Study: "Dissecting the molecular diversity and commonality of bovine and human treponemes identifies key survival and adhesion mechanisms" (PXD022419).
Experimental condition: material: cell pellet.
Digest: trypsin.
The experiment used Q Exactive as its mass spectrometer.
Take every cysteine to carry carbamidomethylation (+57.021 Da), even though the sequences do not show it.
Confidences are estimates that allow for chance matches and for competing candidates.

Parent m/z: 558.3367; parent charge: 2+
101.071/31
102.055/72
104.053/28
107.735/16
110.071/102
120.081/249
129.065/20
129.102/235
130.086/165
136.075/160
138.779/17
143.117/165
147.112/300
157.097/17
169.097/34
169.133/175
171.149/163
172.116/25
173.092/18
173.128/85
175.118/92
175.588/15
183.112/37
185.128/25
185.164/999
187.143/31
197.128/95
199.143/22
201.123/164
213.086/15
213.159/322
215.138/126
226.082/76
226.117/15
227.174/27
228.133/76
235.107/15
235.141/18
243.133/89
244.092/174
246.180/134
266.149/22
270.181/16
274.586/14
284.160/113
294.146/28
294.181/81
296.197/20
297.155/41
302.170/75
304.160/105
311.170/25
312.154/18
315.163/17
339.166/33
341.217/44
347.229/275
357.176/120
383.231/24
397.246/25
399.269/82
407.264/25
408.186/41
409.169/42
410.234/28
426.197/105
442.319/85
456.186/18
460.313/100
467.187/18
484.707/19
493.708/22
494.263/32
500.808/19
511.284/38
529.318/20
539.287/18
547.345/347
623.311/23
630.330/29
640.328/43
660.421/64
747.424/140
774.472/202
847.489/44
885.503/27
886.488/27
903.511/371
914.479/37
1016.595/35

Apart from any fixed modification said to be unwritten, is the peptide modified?
No, there is none to report.

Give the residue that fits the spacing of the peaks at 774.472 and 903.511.
Taking the difference yields 129.039, in agreement with glutamate (E), residue mass 129.043.

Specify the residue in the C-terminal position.
K, lysine.

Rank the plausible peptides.
VLENISLTVK
Certainty: firm, 99%

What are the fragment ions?
mz,ion
102.055,E immonium
129.102,y1-H2O
130.086,y1-NH3
147.112,y1
173.128,internal IS-CO
183.112,internal IS-H2O
185.164,a2
187.143,internal LT-CO
197.128,internal LT-H2O
201.123,internal IS
213.159,b2
215.138,internal LT
226.082,internal EN-H2O
228.133,internal NI
243.133,internal LE
244.092,internal EN
246.180,y2
284.160,internal SLT-H2O
297.155,internal NIS-H2O
302.170,internal SLT
315.163,internal NIS
339.166,internal LEN-H2O
347.229,y3
357.176,internal LEN
460.313,y4
547.345,y5
660.421,y6
774.472,y7
885.503,y8-H2O
886.488,y8-NH3
903.511,y8
1016.595,y9

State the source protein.
Ribose/galactose/methyl galactoside import ATP-binding protein (HMPREF9195_01200, A0AA87NM07, Treponema medium), residues 20 to 29.